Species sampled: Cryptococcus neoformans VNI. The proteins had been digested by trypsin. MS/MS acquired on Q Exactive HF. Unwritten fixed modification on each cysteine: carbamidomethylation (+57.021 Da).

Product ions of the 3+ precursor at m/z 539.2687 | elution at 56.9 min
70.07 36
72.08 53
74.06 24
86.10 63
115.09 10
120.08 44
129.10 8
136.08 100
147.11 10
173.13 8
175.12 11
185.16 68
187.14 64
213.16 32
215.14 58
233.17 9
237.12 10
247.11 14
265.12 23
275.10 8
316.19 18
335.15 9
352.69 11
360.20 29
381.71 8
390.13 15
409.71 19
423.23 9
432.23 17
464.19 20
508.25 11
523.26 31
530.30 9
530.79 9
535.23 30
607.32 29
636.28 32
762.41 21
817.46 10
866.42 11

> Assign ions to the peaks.
70.07 -> imm(P), 72.08 -> imm(V), 74.06 -> imm(T), 86.10 -> imm(L/I), 129.10 -> a2, 136.08 -> imm(Y), 175.12 -> y1, 237.12 -> int. YT-28, 247.11 -> int. YT-18, 265.12 -> int. YT, 335.15 -> y2, 352.69 -> b7^2, 464.19 -> y3, 508.25 -> b5, 535.23 -> y4, 607.32 -> b6, 636.28 -> y5, 817.46 -> b8

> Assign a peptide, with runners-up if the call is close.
{"VGDHVVPLYTAECR": "99%"}

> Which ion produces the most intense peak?
Assignment for m/z 136.08: imm(Y), i.e. the immonium ion of tyrosine.

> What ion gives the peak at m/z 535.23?
The peak at m/z 535.23 belongs to y4, i.e. the last 4 residues (AECR), charge 1+.

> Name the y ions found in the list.
y1, y2, y3, y4 and y5.